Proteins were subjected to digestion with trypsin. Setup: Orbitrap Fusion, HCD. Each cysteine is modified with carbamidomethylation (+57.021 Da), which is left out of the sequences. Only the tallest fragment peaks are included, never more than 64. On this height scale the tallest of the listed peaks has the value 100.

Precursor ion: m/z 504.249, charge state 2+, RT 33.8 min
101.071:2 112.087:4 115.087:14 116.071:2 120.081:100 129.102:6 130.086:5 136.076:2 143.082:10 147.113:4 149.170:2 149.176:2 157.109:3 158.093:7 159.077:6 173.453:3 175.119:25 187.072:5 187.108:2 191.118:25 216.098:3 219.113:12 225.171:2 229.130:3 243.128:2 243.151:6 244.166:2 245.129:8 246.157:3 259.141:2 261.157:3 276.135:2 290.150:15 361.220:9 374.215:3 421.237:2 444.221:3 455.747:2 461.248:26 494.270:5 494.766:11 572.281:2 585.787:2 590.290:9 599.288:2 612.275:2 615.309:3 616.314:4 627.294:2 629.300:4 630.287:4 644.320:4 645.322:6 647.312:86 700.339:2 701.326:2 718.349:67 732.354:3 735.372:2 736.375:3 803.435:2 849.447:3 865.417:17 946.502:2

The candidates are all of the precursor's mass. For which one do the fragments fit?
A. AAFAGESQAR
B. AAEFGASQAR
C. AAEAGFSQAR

AAFAGESQAR, option A.

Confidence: firm
Ion assignments: 101.071: imm. Q; 112.087: imm. R-NH3; 115.087: a2+; 120.081: imm. F; 143.082: b2+; 157.109: y1-H2O+; 158.093: y1-NH3+; 159.077: int. GE-CO; 175.119: y1+; 187.072: int. GE; 191.118: int. AF-CO; 216.098: int. SQ; 219.113: int. AF; 229.130: y2-NH3+; 246.157: y2+; 276.135: int. FAG; 290.150: b3+; 374.215: y3+; 444.221: y4-NH3+; 461.248: y4+; 572.281: y5-H2O+; 590.290: y5+; 629.300: y6-H2O+; 630.287: y6-NH3+; 647.312: y6+; 700.339: y7-H2O+; 701.326: y7-NH3+; 718.349: y7+; 865.417: y8+